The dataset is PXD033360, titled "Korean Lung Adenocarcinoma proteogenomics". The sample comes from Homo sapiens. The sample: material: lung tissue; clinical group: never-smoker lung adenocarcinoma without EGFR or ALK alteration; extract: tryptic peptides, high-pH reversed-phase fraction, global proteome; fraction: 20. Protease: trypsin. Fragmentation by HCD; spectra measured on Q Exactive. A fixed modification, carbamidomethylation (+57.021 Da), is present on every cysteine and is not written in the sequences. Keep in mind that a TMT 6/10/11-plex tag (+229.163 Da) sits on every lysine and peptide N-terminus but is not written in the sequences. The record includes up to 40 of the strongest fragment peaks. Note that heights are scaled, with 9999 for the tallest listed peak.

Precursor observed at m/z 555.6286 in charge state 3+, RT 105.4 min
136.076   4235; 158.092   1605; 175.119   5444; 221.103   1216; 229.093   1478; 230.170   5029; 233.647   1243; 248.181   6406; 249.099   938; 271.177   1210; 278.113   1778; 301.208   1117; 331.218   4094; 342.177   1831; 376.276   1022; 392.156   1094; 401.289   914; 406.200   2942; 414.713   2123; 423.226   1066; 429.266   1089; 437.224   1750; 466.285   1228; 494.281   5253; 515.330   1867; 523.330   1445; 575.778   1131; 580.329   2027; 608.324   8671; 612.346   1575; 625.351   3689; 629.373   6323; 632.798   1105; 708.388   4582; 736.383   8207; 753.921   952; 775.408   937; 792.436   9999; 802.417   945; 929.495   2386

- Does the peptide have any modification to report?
  No, none.

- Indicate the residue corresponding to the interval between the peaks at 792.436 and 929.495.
  The step is 137.059; histidine (H) has residue mass 137.059 and matches it.

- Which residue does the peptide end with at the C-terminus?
  Arginine (R).

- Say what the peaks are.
  Imm-Y at 136.076, y1-17 at 158.092, y1 at 175.119, int(NN) at 229.093, cleaved tag at 230.170, y2-17 at 271.177, int(YN) at 278.113, b1 at 331.218, int(NNL) at 342.177, int(YNN) at 392.156, y3 at 401.289, b5(2+) at 437.224, a2 at 466.285, b2 at 494.281, y4 at 515.330, b7(2+) at 575.778, a3 at 580.329, b3 at 608.324, y5-17 at 612.346, y5 at 629.373, b8(2+) at 632.798, a4 at 708.388, b4 at 736.383, y6-17 at 775.408, y6 at 792.436, y7 at 929.495

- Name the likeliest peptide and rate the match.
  {"TYNQHYNNLLR": "99%"}

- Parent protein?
  Stimulator of interferon genes protein (STING1, Q86WV6), residues 181 to 191.

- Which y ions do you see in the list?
  y1, y3, y4, y5, y6 and y7.

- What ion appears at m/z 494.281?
  m/z 494.281 is due to b2, that is, the first 2 residues (TY), charge 1+.

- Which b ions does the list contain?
  b1, b2, b3, b4, b5, b7 and b8.